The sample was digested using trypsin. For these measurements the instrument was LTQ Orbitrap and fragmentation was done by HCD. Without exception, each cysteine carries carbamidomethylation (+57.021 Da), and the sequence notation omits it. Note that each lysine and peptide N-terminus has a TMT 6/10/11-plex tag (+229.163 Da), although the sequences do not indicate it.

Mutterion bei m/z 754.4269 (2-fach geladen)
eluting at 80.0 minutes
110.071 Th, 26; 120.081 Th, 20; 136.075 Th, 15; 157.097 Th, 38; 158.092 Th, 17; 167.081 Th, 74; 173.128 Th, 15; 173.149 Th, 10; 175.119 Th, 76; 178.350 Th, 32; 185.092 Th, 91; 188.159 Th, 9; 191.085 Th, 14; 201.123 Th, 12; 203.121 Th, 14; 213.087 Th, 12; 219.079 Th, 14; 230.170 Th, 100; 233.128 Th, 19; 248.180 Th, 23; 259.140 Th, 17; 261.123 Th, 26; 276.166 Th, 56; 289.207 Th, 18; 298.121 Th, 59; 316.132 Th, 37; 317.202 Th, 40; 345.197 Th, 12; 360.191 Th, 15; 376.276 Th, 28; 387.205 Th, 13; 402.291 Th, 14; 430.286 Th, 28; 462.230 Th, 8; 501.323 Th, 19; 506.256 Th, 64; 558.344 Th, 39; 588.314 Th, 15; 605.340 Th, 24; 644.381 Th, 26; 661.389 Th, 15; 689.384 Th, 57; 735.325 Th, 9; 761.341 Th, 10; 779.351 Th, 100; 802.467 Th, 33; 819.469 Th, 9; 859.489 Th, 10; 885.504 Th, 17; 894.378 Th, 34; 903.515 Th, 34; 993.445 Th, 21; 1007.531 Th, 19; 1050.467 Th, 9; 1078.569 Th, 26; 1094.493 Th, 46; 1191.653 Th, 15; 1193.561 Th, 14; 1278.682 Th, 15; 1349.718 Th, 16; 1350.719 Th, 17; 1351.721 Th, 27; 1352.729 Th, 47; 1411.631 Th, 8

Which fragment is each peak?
{"y(1)": 175.119, "y(5)": 605.340, "y(7)": 819.469, "y(9)": 1007.531, "y(10)": 1078.569, "y(11)": 1191.653, "b(1)": 317.202, "b(2)": 430.286, "b(3)": 501.323, "b(4)": 558.344, "b(5)": 689.384, "b(6)": 802.467, "b(7)": 903.515, "y(1)-NH3": 158.092, "y(5)-NH3": 588.314, "b(7)-H2O": 885.504, "a(1)": 289.207, "a(2)": 402.291, "a(5)": 661.389, "internal PYV": 360.191, "imm. Y": 136.075, "tag ion": 230.170}

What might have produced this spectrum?
SLAGMLTPYVAR
Match confidence: very high

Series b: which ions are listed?
b1, b2, b3, b4, b5, b6 and b7.